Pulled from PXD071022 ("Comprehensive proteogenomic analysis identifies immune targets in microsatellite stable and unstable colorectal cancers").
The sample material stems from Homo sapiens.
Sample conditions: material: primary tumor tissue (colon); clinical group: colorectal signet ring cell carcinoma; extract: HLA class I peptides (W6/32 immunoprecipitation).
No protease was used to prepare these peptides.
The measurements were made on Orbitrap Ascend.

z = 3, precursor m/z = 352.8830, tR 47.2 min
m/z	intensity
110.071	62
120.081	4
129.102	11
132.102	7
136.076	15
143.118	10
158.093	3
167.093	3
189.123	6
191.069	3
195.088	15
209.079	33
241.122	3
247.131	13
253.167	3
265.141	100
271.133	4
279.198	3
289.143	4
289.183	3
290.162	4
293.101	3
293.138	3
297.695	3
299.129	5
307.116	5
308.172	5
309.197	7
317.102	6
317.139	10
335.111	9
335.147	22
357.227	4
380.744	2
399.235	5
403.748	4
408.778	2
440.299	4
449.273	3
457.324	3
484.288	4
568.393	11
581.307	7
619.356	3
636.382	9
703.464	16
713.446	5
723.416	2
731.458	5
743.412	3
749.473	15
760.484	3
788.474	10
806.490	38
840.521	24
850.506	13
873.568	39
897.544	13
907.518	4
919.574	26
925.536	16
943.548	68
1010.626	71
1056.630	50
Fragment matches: [(132.10, "y1"), (189.12, "y2"), (636.38, "y5"), (749.47, "y6"), (919.57, "y8"), (195.09, "b2"), (308.17, "b3"), (289.18, "b5^2"), (925.54, "b8"), (619.36, "y5-NH3"), (290.16, "b3-H2O"), (850.51, "b7-H2O"), (907.52, "b8-H2O"), (167.09, "a2"), (897.54, "a8"), (1056.63, "precursor"), (440.30, "internal GLIR"), (110.07, "Imm-H"), (136.08, "Imm-Y")]
ID: HGLIRKYGL (99%)
Chemical formula: C49H81N15O11
Precursor mass error: +3.0 ppm
Share of listed intensity explained: 31%
Bond coverage: 7 of 8
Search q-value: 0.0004
Protein match: Small ribosomal subunit protein uS14 (RPS29, P62273)
Location: 28-36
Neutral mass: 1055.627 Da
Residues the ladder does not order: K6-Y7